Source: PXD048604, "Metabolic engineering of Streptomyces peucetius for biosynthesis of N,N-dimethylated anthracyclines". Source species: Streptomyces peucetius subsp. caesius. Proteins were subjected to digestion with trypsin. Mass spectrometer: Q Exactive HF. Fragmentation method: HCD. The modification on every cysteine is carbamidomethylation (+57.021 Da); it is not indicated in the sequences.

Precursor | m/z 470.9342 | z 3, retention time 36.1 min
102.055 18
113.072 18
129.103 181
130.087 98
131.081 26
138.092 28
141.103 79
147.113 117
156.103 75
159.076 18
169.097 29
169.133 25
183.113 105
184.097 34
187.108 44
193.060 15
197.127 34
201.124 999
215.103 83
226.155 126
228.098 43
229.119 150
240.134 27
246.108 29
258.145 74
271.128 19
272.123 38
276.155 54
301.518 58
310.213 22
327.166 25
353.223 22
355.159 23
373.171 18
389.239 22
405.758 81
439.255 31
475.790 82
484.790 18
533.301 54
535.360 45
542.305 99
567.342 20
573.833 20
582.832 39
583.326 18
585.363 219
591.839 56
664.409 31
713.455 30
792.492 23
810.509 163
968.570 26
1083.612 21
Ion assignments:
imm. E	102.055
y1-H2O	129.103
y1-NH3	130.087
internal GT-CO	131.081
y1	147.113
internal GT	159.076
internal PV-CO	169.133
internal VD-CO	187.108
internal PV	197.127
a2	201.124
internal VD	215.103
internal PK	226.155
b2	229.119
y2-H2O	258.145
internal VDG	272.123
y2	276.155
internal PVL	310.213
internal VDGT	373.171
y3	389.239
y7++	405.758
internal PVLE	439.255
y9-H2O++	475.790
y9++	484.790
y10-H2O++	533.301
internal PKPVL	535.360
y10++	542.305
y5-H2O	567.342
y11-H2O++	582.832
y11-NH3++	583.326
y5	585.363
y11++	591.839
y6	713.455
y7-H2O	792.492
y7	810.509
y9	968.570
y10	1083.612
Rank 1: DLVDGTPKPVLEK (confidence 0.99)
Modifications: none; Monoisotopic mass: 1409.7766 Da; Precursor error: +3.0 ppm; Intensity explained: 82%; Bonds covered: 9 of 12; Source protein: Large ribosomal subunit protein bL12 (rplL, A0ABY6I9Y2); Protein positions: 92-104; Measured neutral mass: 1409.781 Da; Order not fixed by the main ion series: D1-L2, G5-T6, P9-V10